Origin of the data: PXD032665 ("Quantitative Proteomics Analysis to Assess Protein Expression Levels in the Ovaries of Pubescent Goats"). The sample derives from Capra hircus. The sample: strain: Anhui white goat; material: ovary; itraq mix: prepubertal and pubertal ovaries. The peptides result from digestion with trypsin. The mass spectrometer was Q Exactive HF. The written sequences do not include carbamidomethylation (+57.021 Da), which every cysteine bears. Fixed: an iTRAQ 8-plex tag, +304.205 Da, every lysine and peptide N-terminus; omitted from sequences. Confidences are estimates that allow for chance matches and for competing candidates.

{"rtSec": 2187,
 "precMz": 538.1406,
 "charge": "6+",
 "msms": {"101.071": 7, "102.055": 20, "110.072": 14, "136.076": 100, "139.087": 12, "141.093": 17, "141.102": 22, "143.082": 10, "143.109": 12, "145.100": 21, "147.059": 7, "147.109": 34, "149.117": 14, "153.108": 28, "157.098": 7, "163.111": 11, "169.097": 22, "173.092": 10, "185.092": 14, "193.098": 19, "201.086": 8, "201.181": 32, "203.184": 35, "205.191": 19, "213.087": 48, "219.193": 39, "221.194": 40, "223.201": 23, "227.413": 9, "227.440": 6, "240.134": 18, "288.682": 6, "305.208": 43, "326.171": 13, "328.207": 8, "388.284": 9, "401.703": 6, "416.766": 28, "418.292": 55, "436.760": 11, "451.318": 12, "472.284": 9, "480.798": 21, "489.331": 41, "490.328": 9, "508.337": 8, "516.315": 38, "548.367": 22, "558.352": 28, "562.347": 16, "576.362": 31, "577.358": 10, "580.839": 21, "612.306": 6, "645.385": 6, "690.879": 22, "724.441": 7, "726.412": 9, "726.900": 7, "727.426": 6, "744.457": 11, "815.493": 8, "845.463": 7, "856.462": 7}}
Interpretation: LASPAAAEKPDLAGYEAQGARPK
P(correct): 99%
Molecular formula: C122[13C]21H235N38[15N]3O42; Calculated monoisotopic mass: 3222.8129 Da; Intensity explained: 43%; Backbone bonds with an ion: 14 of 22; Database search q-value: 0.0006; Observed mass: 3222.800 Da
Marked peaks: y1+ +K at 451.32, y2+ +P at 548.37, y5++ +GAR at 416.77, y6++ +Q at 480.80, y7++ +A at 516.32, y8++ +E at 580.84, y10++ +GY at 690.88, y11++ +A at 726.41, b1+ +L at 418.29, b2+ +A at 489.33, b3+ +S at 576.36, b5+ +PA at 744.46, b6+ +A at 815.49, b9++ +AEK at 724.44, y6-NH3++ at 472.28, b3-H2O+ at 558.35, PAA internal at 240.13, PDL internal at 326.17, KPD internal at 645.39, imm Q at 101.07, imm E at 102.06, imm Y at 136.08